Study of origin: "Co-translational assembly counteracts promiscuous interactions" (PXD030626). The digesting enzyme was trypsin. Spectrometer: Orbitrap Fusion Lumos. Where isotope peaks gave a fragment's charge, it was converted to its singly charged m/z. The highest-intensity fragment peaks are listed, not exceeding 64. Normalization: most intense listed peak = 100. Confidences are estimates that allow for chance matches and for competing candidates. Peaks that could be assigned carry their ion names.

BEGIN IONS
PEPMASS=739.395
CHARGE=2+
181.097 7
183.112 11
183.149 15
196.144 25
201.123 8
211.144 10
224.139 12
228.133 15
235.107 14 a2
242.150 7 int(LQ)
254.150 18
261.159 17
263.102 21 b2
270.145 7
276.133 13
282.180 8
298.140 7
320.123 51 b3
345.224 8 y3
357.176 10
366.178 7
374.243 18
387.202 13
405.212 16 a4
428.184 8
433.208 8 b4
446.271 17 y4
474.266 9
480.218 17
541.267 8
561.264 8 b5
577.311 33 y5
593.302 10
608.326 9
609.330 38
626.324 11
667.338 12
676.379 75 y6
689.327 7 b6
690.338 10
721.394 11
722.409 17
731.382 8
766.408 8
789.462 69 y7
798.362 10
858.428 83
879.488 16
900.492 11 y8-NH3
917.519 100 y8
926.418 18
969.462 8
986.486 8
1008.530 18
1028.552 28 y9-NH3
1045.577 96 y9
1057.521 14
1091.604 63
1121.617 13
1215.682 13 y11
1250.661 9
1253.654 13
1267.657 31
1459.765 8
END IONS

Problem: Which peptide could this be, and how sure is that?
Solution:
1. FDGLQQIVMTGLR, probability 99%

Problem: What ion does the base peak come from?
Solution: m/z 917.519 is y8: the last 8 residues (QIVMTGLR), charge 1+.

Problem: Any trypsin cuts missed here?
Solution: No site was missed.

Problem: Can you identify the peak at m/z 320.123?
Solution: m/z 320.123 is labelled b3, which refers to the first 3 residues (FDG), charge 1+.